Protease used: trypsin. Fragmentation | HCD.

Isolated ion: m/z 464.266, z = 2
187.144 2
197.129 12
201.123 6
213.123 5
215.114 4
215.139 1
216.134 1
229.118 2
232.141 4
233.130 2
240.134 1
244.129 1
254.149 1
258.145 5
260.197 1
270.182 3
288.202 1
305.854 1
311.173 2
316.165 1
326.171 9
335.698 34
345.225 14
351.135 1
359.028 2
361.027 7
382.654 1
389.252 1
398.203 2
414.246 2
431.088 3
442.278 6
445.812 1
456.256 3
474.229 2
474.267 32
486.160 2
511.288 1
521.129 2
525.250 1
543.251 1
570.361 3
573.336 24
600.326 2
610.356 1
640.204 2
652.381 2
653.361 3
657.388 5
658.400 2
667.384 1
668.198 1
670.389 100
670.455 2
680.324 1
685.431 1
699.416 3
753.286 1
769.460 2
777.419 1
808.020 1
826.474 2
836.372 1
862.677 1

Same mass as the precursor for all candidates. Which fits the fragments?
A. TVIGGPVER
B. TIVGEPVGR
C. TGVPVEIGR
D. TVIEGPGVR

Answer: C

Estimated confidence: 99%
Explained peaks:
670.389 → y6
335.698 → y6 2+
474.267 → y4
573.336 → y5
345.225 → y3
197.129 → int. VP
326.171 → int. PVE
201.123 → int. VE-CO
258.145 → b3
232.141 → y2
215.114 → y2-NH3
456.256 → y4-H2O
653.361 → y6-NH3
229.118 → int. VE
826.474 → y8
769.460 → y7
652.381 → y6-H2O
240.134 → b3-H2O
254.149 → int. GVP